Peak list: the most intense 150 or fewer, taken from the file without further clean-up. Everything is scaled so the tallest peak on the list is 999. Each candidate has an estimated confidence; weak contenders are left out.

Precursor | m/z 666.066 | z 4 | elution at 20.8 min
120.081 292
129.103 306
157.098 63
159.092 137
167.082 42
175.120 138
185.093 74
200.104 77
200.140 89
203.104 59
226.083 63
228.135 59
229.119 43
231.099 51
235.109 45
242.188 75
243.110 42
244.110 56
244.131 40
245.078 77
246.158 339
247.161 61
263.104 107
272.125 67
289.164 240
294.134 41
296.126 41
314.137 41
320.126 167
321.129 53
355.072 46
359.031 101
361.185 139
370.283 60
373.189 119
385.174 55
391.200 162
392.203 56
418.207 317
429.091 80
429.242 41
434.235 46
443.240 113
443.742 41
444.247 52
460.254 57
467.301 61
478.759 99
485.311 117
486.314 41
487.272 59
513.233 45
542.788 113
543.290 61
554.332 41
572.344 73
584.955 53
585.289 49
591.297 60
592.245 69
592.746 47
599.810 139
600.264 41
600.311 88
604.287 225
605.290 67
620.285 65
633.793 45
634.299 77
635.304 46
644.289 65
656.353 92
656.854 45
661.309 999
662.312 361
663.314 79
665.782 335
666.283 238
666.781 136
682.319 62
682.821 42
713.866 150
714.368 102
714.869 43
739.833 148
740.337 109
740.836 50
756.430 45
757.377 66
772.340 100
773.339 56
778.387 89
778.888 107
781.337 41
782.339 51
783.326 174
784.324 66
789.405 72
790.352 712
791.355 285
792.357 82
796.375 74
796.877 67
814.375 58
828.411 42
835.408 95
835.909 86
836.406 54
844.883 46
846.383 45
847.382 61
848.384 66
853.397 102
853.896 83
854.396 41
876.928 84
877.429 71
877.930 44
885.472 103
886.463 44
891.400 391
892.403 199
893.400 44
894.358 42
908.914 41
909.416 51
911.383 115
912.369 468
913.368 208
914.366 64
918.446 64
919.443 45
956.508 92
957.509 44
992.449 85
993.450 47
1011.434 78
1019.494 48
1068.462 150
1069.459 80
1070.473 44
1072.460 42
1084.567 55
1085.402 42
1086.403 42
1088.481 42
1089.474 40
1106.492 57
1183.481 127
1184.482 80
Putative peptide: KIKN[Deamidated]SPSEAQNLDENTTEGWENR (98%)
Molecular formula: C110H173N33O44
Calculated monoisotopic mass: 2660.2314 Da
Taxon: Homo sapiens
Measured neutral mass: 2660.235 Da
Residues the ladder does not order: K1-I2, P6-S7
Peak assignments:
y(5)	661.309
y(6)	790.352
y(7)	891.400
y(5)+i	662.312
y(3)	418.207
y(6)+i	791.355
y(2)	289.164
y(4)	604.287
y(7)+i	892.403
b(13)^2	713.866
b(11)^2	599.810
y(1)	175.120
imm W	159.092
b(4)	485.311
b(8)^2	443.240
b(10)^2	542.788
b(14)^2+i	778.888
b(8)	885.472
b(13)^2+i	714.368
y(6)-H2O	772.340
b(9)^2	478.759
b(15)^2	835.408
b(12)^2	656.353
b(9)	956.508
b(14)^2	778.387
int NL-CO	200.140
b(11)^2+i	600.311
b(15)^2+i	835.909
y(8)	992.449
b(16)-H2O^2	876.928
y(6)+2i	792.357
y(5)+2i	663.314
int DE	245.078
int AQ	200.104
b(2)	242.188
int SP	185.093
b(5)	572.344
b(16)-H2O^2+i	877.429
int SPS	272.125
y(4)+i	605.290
int SP-CO	157.098
b(4)-H2O	467.301
b(10)^2+i	543.290
b(11)-NH3^2	591.297
b(3)	370.283
int TT	203.104
int NL	228.135
y(9)	1106.492
int GW	244.110
y(6)-H2O+i	773.339
b(10)	1084.567
int PSEA	385.174
b(15)^2+2i	836.406
int IKN[Deamidated]S	444.247
int TE	231.099
y(8)+i	993.450
b(8)-H2O^2	434.235
int PSEAQ	513.233
b(7)	756.430
b(12)^2+i	656.854
b(9)+i	957.509
b(16)-H2O^2+2i	877.930
y(7)+2i	893.400
int LD	229.119
b(13)^2+2i	714.869
y(9)-H2O	1088.481
int SP-H2O	167.082
int QN	243.110
y(4)-NH3^2	294.134
int PSE-H2O	296.126
b(5)-H2O	554.332
b(8)^2+i	443.742
int PSE	314.137
b(4)+i	486.314
int KN[Deamidated]	244.131

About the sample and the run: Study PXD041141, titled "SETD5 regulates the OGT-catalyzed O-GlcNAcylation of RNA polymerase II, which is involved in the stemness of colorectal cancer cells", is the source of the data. Species sampled: Homo sapiens. Proteolysis: trypsin. The fragmentation method was HCD, and the measurements were made on Orbitrap Fusion Lumos.